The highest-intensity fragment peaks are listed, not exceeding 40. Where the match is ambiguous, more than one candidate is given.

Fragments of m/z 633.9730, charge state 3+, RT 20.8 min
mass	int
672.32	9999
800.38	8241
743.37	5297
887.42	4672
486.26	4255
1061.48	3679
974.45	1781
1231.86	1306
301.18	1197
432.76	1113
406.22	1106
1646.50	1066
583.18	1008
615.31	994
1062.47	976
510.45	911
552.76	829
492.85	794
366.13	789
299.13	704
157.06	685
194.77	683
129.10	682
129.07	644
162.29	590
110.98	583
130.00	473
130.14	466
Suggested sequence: PSKNQGGGLSSSGAGEGQGPK [fairly confident]
Chemical formula: C76H126N26O31; Error: -5.8 ppm; Cleavages seen: 9 of 20; Source protein: Bifunctional glutamate/proline--tRNA ligase (EPRS1, P07814)
Fragment assignments:
y7 672.32
y9 800.38
y8 743.37
y10 887.42
y5 486.26
y12 1061.48
y11 974.45
y3 301.18
y6 615.31
y1-H2O 129.10
GA internal 129.07

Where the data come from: Taxonomy: Homo sapiens. Ions fragmented via HCD.